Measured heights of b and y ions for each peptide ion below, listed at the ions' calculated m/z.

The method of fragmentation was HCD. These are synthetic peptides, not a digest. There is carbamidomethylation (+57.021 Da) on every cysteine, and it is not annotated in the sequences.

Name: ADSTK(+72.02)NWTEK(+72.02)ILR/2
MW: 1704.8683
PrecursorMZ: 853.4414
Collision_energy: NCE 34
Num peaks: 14
175.119 526 y1+
187.071 116 b2+
274.103 62 b3+
288.203 221 y2+
401.287 196 y3+
575.267 47 b5+
601.403 209 y4+
730.446 244 y5+
831.493 772 y6+
1017.573 659 y7+
1131.616 999 y8+
1331.732 289 y9+
1432.779 34 y10+
1519.812 42 y11+

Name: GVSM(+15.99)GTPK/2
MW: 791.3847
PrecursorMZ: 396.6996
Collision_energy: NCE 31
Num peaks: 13
147.113 248 y1+
157.097 433 b2+
244.129 106 b3+
244.166 338 y2+
275.139 46 y5++
318.655 265 y6++
345.213 15 y3+
368.189 29 y7++
402.235 178 y4+
448.186 24 b5+
549.270 160 y5+
636.302 999 y6+
646.286 23 b7+

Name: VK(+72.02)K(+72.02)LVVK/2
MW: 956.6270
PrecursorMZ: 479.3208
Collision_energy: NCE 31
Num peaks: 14
147.113 648 y1+
246.181 238 y2+
300.192 401 b2+
307.200 7 b4++
329.729 8 y5++
345.250 134 y3+
429.787 313 y6++
458.334 206 y4+
500.308 229 b3+
613.392 228 b4+
658.450 999 y5+
712.460 145 b5+
811.529 6 b6+
858.566 552 y6+

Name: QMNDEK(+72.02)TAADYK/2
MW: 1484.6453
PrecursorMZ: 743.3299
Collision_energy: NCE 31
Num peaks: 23
147.113 503 y1+
260.106 176 b2+
310.176 999 y2+
374.149 47 b3+
409.671 14 b6++
425.203 303 y3+
434.724 14 y7++
489.176 16 b4+
496.240 320 y4+
567.277 357 y5+
613.780 8 y10++
618.219 15 b5+
668.325 495 y6+
679.301 7 y11++
818.335 20 b6+
868.441 337 y7+
919.383 2 b7+
990.420 13 b8+
997.484 204 y8+
1112.511 157 y9+
1176.484 16 b10+
1226.554 379 y10+
1357.594 23 y11+

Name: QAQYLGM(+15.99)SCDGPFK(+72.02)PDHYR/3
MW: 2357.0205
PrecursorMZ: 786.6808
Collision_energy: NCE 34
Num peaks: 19
175.119 164 y1+
200.103 132 b2+
328.162 98 b3+
338.182 83 y2+
344.164 92 y5++
444.222 43 y6++
475.241 347 y3+
491.225 37 b4+
566.283 74 y8++
590.268 39 y4+
594.793 77 y9++
661.330 21 b6+
687.321 999 y5+
877.867 24 y14++
887.437 195 y6+
1034.505 95 y7+
1131.558 158 y8+
1188.580 305 y9+
1303.607 90 y10+

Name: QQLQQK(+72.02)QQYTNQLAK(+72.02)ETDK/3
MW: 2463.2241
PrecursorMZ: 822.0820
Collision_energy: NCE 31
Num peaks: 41
147.113 489 y1+
257.124 583 b2+
262.140 142 y2+
363.187 515 y3+
370.208 275 b3+
413.725 195 b6++
438.737 66 y7++
477.754 60 b7++
492.230 439 y4+
498.267 236 b4+
502.767 37 y8++
541.783 153 b8++
559.788 31 y9++
610.312 139 y10++
623.315 29 b9++
626.326 284 b5+
673.839 24 b10++
691.844 52 y11++
692.346 507 y5+
730.860 15 b11++
763.383 999 y6+
794.889 110 b12++
819.902 21 y13++
826.442 250 b6+
851.431 46 b13++
876.467 519 y7+
886.950 29 b14++
919.960 25 y14++
954.500 120 b7+
983.989 6 y15++
1004.526 244 y8+
1082.559 137 b8+
1102.053 12 b17++
1118.569 301 y9+
1219.616 414 y10+
1245.622 47 b9+
1382.680 216 y11+
1510.738 76 y12+
1588.771 9 b12+
1638.797 18 y13+
1838.913 13 y14+

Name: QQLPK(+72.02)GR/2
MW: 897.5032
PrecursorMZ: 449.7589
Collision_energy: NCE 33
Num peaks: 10
175.119 600 y1+
232.140 71 y2+
257.124 82 b2+
265.158 293 y4++
321.700 22 y5++
370.208 23 b3+
432.257 62 y3+
529.309 999 y4+
642.393 355 y5+
770.452 35 y6+

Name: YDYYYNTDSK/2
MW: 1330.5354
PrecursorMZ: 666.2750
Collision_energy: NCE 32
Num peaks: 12
147.113 492 y1+
234.145 344 y2+
279.098 960 b2+
349.172 242 y3+
442.161 278 b3+
450.219 258 y4+
564.262 352 y5+
605.224 83 b4+
727.326 999 y6+
890.389 639 y7+
1053.452 431 y8+
1168.479 134 y9+

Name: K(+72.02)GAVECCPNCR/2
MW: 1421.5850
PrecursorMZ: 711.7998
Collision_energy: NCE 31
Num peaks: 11
175.119 229 y1+
258.145 346 b2+
329.182 999 b3+
428.250 120 b4+
433.657 5 y6++
547.712 3 y8++
557.293 46 b5+
583.231 1 y9++
974.407 1 b8+
1088.450 1 b9+
1248.481 10 b10+

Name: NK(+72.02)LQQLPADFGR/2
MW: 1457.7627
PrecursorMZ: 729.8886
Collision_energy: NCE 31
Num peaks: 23
175.119 86 y1+
232.140 86 y2+
315.166 999 b2+
331.666 19 y6++
379.209 333 y3+
388.208 16 y7++
428.250 357 b3+
494.236 53 y4+
516.267 17 y9++
556.309 75 b4+
565.273 25 y5+
572.809 2 y10++
614.322 2 b10++
662.326 798 y6+
672.867 5 y11++
684.367 63 b5+
775.410 233 y7+
797.452 39 b6+
903.468 216 y8+
1031.527 319 y9+
1080.568 1 b9+
1144.611 365 y10+
1227.637 4 b10+

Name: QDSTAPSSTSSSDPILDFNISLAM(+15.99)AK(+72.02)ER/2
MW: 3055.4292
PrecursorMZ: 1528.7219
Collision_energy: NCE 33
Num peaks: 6
175.119 912 y1+
504.278 923 y3+
575.315 649 y4+
993.503 999 y8+
1367.699 763 y11+
1805.947 752 y15+

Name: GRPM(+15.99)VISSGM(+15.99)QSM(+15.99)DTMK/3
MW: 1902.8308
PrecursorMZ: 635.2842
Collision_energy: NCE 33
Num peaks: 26
147.113 393 y1+
214.130 162 b2+
229.613 157 b4++
278.153 171 y2+
279.147 125 b5++
335.689 132 b6++
379.201 339 y3+
379.205 339 b7++
451.232 55 b9++
458.218 271 b4+
494.228 187 y4+
502.198 59 y8++
557.286 999 b5+
617.741 41 y11++
641.263 203 y5+
670.370 454 b6+
728.295 586 y6+
757.403 347 b7+
844.435 200 b8+
856.354 421 y7+
901.456 699 b9+
1003.389 55 y8+
1048.491 158 b10+
1060.411 71 y9+
1147.443 82 y10+
1234.475 188 y11+

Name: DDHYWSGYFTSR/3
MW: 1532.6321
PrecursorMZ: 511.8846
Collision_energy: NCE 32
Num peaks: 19
175.119 430 y1+
231.061 20 b2+
255.637 80 y4++
262.151 165 y2+
337.169 50 y5++
359.135 11 b5++
363.199 858 y3+
368.120 282 b3+
402.651 10 b6++
510.267 999 y4+
531.183 316 b4+
586.228 28 b9++
673.330 165 y5+
717.263 149 b5+
730.352 169 y6+
804.295 47 b6+
817.384 34 y7+
861.316 223 b7+
1024.380 51 b8+